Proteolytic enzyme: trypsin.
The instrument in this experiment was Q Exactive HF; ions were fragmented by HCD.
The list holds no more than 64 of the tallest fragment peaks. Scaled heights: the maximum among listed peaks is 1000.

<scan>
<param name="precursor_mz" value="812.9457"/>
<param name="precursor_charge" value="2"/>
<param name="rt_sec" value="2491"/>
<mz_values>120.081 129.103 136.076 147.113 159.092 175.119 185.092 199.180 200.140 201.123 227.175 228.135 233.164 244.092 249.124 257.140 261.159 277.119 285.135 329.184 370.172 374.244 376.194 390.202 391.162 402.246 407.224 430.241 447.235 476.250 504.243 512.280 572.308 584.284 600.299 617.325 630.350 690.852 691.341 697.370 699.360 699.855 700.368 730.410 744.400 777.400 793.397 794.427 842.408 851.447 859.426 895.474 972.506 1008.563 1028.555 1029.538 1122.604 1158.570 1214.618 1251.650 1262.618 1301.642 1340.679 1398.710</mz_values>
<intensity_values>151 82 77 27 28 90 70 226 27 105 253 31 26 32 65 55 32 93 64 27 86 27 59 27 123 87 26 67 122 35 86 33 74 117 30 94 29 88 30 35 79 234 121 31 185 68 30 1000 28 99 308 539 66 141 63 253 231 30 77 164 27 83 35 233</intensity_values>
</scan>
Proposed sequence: ILFENLTPLHANSR (0.99)
Molecular formula: C73H117N21O21
Precursor error: +2.2 ppm
Matched intensity: 65%
Bond coverage: 11 of 13
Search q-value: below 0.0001
Residues whose order the peaks leave open: N12-S13
Assigned peaks: 794.43 is y7+ | 895.47 is y8+ | 227.18 is b2+ | 699.86 is y12++ | 1398.71 is y12+ | 1122.60 is y10+ | 199.18 is a2+ | 1251.65 is y11+ | 120.08 is immonium F | 1008.56 is y9+ | 391.16 is int FEN | 447.24 is y4+ | 584.28 is y5+ | 617.33 is b5+ | 277.12 is int FE | 175.12 is y1+ | 690.85 is y12-H2O++ | 504.24 is int LFEN | 777.40 is y7-NH3+ | 249.12 is int FE-CO | 376.19 is y3+ | 697.37 is y6+ | 244.09 is int EN | 261.16 is int LF | 228.14 is int NL | 730.41 is b6+ | 600.30 is b5-NH3+ | 691.34 is y12-NH3++ | 329.18 is int NLT | 390.20 is int LFE | 200.14 is int NL-CO | 374.24 is b3+ | 233.16 is int LF-CO